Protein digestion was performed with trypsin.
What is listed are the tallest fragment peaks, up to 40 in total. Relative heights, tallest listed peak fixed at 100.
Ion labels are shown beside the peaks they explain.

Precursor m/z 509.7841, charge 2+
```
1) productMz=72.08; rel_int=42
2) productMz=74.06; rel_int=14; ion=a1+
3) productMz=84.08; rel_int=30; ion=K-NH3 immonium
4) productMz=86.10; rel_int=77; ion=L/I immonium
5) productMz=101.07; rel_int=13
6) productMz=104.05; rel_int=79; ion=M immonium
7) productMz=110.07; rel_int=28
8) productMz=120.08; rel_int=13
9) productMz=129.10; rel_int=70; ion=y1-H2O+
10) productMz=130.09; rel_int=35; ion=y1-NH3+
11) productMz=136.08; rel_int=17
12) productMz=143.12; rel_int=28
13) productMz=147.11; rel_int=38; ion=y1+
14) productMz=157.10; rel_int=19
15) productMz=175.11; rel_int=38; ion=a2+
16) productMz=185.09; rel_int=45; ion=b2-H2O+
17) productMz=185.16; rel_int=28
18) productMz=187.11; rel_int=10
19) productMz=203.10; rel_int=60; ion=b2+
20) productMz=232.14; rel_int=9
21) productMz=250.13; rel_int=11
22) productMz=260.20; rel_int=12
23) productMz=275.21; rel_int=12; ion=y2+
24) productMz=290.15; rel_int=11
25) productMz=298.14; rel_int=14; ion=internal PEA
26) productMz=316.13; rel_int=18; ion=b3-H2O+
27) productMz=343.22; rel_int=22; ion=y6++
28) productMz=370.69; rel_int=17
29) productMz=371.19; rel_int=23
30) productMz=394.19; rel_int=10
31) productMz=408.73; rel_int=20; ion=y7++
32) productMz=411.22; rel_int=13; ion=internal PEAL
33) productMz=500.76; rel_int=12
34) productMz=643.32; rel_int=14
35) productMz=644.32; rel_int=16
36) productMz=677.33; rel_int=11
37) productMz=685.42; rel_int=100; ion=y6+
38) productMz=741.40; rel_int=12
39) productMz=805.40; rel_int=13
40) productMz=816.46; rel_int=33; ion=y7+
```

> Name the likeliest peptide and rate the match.
TTMPEALKK
Estimated confidence: 0.98

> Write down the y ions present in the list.
y1, y2, y6 and y7.

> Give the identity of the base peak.
m/z 685.42, ion y6+, the last 6 residues (PEALKK), charge 1+.

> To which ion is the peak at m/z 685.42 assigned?
Identity of m/z 685.42: y6+ - the last 6 residues (PEALKK), charge 1+.